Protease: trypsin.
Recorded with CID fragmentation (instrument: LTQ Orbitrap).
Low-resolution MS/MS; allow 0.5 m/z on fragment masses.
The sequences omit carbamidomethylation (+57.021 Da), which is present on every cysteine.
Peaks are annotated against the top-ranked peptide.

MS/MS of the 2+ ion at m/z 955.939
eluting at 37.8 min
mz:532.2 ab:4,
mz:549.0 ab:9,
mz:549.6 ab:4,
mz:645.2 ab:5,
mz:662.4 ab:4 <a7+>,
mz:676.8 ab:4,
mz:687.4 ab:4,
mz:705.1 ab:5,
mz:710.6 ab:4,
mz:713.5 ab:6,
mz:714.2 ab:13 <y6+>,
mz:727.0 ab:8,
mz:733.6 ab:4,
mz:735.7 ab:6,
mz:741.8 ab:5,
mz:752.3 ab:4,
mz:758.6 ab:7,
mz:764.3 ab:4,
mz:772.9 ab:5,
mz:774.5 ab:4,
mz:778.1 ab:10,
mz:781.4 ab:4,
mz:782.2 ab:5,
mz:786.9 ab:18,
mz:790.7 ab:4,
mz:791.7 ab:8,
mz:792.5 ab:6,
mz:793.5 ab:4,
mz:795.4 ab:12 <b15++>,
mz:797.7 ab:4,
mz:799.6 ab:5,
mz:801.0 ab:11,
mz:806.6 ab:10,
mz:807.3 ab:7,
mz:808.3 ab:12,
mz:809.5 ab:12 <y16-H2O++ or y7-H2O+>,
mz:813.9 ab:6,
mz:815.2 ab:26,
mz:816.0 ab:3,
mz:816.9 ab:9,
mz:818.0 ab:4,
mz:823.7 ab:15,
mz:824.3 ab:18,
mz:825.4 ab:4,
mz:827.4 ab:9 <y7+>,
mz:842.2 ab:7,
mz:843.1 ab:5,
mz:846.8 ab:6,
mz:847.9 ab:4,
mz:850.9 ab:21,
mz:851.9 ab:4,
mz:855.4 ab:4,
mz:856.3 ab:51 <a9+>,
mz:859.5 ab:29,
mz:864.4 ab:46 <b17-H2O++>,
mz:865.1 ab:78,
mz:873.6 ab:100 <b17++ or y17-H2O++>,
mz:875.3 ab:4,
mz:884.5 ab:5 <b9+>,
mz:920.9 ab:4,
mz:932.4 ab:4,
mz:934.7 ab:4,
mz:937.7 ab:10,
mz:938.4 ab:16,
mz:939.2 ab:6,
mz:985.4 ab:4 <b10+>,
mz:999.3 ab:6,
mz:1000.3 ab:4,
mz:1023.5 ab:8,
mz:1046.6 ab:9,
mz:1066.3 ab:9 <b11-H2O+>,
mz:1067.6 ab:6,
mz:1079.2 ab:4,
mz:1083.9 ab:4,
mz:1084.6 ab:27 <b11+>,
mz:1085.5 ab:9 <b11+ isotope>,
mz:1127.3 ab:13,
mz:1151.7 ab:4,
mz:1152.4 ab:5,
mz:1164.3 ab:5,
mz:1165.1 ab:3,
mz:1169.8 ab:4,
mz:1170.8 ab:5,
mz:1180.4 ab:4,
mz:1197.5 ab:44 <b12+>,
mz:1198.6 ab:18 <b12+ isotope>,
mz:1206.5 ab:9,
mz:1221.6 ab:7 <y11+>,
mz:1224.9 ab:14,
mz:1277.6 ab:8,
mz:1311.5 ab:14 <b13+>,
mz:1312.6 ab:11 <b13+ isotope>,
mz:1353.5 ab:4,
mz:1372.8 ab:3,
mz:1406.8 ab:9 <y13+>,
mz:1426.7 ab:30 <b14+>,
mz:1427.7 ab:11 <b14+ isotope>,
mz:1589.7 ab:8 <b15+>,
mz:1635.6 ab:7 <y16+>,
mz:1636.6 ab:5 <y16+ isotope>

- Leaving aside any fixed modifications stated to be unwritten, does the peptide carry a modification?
  No, none to report.

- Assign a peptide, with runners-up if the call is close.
  FQGGDNAGHTVINDYGVF
Est. probability: 99%

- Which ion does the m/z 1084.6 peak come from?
  m/z 1084.6 is labelled b11+, which refers to the first 11 residues (FQGGDNAGHTV), charge 1+.